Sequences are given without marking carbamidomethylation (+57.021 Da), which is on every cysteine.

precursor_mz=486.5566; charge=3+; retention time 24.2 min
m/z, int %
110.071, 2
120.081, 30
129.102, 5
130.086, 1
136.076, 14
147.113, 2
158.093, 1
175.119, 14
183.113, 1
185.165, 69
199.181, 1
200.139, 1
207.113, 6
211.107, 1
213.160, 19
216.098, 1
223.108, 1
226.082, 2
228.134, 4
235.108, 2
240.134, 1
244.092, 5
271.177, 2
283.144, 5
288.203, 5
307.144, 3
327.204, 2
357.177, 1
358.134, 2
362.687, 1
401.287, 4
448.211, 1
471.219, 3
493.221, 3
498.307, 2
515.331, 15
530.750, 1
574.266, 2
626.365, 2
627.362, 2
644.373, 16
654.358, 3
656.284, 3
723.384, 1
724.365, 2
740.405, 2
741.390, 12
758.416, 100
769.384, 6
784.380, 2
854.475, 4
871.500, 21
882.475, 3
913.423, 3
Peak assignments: y1+ +K (147.113) | y2+ +C (307.144) | y3+ +W (493.221) | y4+ +Y (656.284) | y5+ +K (784.380) | y6+ +E (913.423) | y7++ +F (530.750) | y8++ +S (574.266) | y1-H2O+ (129.102) | y1-NH3+ (130.086) | y6-H2O++ (448.211) | a2+ (283.144) | immonium F (120.081) | immonium Y (136.076)
Top candidate: FYSFEKYWCK, 0.99
Mods: only the fixed ones | Chemical formula: C72H92N14O17S | Matched intensity: 18% | Bond coverage: 8 of 9 | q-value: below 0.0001 | Residues whose order the peaks leave open: F1-Y2

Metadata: Proteins were cut into peptides with trypsin. The measurements were made on Orbitrap Exploris 480.